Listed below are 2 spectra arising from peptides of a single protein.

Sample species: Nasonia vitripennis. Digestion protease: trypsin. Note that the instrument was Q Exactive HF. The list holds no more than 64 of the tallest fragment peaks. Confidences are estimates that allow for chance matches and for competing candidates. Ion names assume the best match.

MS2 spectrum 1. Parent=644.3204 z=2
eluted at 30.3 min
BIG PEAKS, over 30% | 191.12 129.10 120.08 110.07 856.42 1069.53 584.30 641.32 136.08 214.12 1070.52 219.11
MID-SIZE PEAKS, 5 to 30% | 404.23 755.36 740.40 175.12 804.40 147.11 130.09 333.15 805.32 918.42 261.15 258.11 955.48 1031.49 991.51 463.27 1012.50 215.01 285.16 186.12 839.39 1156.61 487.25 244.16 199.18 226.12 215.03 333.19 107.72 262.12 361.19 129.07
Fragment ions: y1 +K at 147.11 | y2 +N at 261.15 | y4 +PE at 487.25 | y5 +P at 584.30 | y6 +G at 641.32 | y7 +N at 755.36 | y8 +T at 856.42 | y9 +V at 955.48 | y10 +G at 1012.50 | y11 +G at 1069.53 | b2 +AF at 219.11 | b4 +GG at 333.15 | y1-H2O at 129.10 | y1-NH3 at 130.09 | y8-NH3 at 839.39 | a2 at 191.12 | internal-GGV at 214.12 | internal-FGG at 262.12 | internal-FGGV at 361.19 | Imm-F at 120.08
Ranked matches:
1) AFGGVTNGPPENK - near certain

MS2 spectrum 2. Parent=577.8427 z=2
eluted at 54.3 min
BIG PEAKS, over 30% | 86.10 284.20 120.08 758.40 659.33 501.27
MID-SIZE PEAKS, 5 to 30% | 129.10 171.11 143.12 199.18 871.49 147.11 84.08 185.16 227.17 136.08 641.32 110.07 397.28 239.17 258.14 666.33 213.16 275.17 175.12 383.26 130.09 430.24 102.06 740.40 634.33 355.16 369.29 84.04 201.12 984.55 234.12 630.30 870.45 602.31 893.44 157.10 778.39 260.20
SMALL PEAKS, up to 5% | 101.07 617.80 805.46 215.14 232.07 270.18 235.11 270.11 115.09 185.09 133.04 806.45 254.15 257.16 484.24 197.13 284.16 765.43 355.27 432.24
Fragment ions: y1 +K at 147.11 | y2 +Q at 275.17 | y4 +PE at 501.27 | y5 +T at 602.31 | y6 +G at 659.33 | y7 +V at 758.40 | y8 +L at 871.49 | b2 +GI at 171.11 | b3 +L at 284.20 | b4 +L at 397.28 | y1-H2O at 129.10 | y1-NH3 at 130.09 | y2-H2O at 257.16 | y2-NH3 at 258.14 | y4-NH3 at 484.24 | y6-H2O at 641.32 | y7-H2O at 740.40 | a2 at 143.12 | a4 at 369.29 | internal-VG at 157.10 | internal-LV-CO at 185.16 | internal-IL-CO at 199.18 | internal-LV at 213.16 | internal-IL at 227.17 | internal-LVG at 270.18 | internal-PEQ at 355.16 | internal-LLVG at 383.26 | Imm-E-H2O at 84.04 | Imm-K-NH3 at 84.08 | Imm-L/I at 86.10 | Imm-Q at 101.07 | Imm-E at 102.06
Ranked matches:
1) GILLVGTPEQK - near certain

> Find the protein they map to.
Very long-chain specific acyl-CoA dehydrogenase, mitochondrial (A0A7M7G2G8).

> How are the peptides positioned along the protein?
GILLVGTPEQK (169-179), AFGGVTNGPPENK (267-279).

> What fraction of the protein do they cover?
24 of 633 residues; coverage 4%.